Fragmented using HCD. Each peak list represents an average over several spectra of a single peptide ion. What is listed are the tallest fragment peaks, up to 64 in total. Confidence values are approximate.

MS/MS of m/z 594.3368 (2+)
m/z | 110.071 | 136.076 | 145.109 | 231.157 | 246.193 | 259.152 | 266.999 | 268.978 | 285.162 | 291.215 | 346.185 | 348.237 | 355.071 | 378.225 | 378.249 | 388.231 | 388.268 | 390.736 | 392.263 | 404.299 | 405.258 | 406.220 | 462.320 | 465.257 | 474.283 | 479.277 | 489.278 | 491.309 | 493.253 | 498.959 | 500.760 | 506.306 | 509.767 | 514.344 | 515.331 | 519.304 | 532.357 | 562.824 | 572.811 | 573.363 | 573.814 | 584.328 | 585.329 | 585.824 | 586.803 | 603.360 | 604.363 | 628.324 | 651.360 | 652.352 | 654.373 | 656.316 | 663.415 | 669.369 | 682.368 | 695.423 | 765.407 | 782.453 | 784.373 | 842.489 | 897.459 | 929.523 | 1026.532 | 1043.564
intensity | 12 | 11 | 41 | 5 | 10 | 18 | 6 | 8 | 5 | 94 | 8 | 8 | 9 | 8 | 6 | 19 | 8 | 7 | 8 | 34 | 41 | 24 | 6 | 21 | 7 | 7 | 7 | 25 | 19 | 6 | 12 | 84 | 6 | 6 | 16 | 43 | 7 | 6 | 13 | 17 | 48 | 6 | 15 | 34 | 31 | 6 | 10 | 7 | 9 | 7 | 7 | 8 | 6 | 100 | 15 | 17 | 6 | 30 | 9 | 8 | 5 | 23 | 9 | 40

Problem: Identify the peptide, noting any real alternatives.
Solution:
* (itraq4)-NFLYTNK(itraq4)	secure

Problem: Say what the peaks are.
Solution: 136.076 immonium Y; 145.109 intact tag; 231.157 a1; 259.152 b1; 291.215 y1; 378.225 a2; 388.231 y2-NH3; 405.258 y2; 406.220 b2; 489.278 y3-NH3; 491.309 a3; 506.306 y3; 519.304 b3; 585.329 p-H2O^2; 585.824 p-NH3^2; 651.360 y4-H2O; 654.373 a4; 669.369 y4; 682.368 b4; 765.407 b5-H2O; 782.453 y5; 897.459 b6; 929.523 y6